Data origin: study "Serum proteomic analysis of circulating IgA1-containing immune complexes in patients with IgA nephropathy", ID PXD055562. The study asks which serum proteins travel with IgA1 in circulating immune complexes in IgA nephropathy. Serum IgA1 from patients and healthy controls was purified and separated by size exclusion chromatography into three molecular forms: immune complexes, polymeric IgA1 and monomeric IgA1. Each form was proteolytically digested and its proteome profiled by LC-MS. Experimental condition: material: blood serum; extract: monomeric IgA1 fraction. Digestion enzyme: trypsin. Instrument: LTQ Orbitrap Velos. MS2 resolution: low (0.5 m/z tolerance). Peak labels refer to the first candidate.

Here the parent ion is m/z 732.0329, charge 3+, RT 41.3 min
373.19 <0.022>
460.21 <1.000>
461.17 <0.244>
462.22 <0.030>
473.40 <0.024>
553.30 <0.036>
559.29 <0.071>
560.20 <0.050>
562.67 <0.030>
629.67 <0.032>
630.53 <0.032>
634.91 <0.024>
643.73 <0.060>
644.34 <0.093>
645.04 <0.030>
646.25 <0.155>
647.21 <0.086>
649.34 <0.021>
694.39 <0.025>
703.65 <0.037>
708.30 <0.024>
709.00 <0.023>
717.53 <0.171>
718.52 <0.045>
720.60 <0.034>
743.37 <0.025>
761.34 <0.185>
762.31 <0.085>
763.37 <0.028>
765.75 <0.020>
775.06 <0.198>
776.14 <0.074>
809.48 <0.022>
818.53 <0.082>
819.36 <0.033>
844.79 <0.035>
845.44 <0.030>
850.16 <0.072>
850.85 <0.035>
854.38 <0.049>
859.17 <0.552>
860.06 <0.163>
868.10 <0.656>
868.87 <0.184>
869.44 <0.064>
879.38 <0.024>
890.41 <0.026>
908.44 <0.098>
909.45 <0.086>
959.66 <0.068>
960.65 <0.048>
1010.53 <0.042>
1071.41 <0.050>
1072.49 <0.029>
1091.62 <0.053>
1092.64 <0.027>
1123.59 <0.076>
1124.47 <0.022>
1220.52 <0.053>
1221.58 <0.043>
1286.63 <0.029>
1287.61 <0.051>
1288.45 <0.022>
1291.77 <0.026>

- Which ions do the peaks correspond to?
  460.21 = y4+; 461.17 = y4+ iso1; 559.29 = y5+; 646.25 = y6+; 647.21 = y6+ iso1; 649.34 = y11++; 717.53 = b12++; 743.37 = y7-H2O+; 761.34 = y7+; 762.31 = y7+ iso1; 775.06 = b13++; 818.53 = b14++; 859.17 = b15-H2O++; 868.10 = b15++; 879.38 = b8-H2O+; 890.41 = y8-H2O+; 908.44 = y8+; 959.66 = y17++; 1071.41 = y9+; 1072.49 = y9+ iso1; 1123.59 = b10+; 1124.47 = b10+ iso1; 1286.63 = b11+

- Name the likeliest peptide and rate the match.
  1. FETEGPHVLLYFDSVPTSR, 99%